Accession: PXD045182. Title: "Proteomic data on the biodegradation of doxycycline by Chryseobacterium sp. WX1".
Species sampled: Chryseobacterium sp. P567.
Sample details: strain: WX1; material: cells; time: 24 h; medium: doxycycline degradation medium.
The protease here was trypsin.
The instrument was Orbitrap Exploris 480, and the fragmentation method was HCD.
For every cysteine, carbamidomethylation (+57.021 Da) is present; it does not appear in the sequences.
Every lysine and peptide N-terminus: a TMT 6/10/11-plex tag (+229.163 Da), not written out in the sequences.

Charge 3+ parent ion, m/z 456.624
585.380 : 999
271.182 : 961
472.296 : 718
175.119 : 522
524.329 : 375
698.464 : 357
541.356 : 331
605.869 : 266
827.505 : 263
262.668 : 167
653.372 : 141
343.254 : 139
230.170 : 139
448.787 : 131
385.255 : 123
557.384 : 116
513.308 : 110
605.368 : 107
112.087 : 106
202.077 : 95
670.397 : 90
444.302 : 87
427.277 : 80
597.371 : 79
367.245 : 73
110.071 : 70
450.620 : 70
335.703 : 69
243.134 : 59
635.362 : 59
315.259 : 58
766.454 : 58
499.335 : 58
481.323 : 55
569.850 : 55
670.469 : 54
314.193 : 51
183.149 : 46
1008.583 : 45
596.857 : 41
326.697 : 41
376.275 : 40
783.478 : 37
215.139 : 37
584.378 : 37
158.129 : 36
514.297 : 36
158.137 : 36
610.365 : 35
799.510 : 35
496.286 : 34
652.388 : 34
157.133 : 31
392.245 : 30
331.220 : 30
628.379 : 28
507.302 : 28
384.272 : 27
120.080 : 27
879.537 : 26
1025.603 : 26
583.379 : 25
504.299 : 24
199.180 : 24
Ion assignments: {"y1 +R": 175.12, "y2 +R": 331.22, "y3 +I": 444.30, "y4 +P": 541.36, "y4(2+)": 271.18, "y5 +E": 670.40, "y5(2+)": 335.70, "y6 +I": 783.48, "y6(2+)": 392.25, "y7(2+) +L": 448.79, "y8 +E": 1025.60, "y8(2+)": 513.31, "b1 +I": 343.25, "b2 +E": 472.30, "b3 +L": 585.38, "b4 +I": 698.46, "b5 +E": 827.51, "b8(2+) +PIR": 597.37, "y2-17": 314.19, "y3-17": 427.28, "y4-17": 524.33, "y4-17(2+)": 262.67, "y5-18": 652.39, "y5-17": 653.37, "y5-18(2+)": 326.70, "y6-17": 766.45, "y7-17": 879.54, "y8-17": 1008.58, "y8-18(2+)": 504.30, "a1": 315.26, "a3": 557.38, "a4": 670.47, "a5": 799.51, "parent-18(3+)": 450.62, "int(EL-28)": 215.14, "int(EL)": 243.13, "int(PIR)": 367.25, "int(EPIR)": 496.29, "immonium R-17": 112.09, "cleaved tag": 230.17}
What it could be:
1. IELIEPIRR, very high
Modified residues: only the fixed ones
Calculated monoisotopic mass: 1366.8499 Da
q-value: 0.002
Order not fixed by the main ion series: none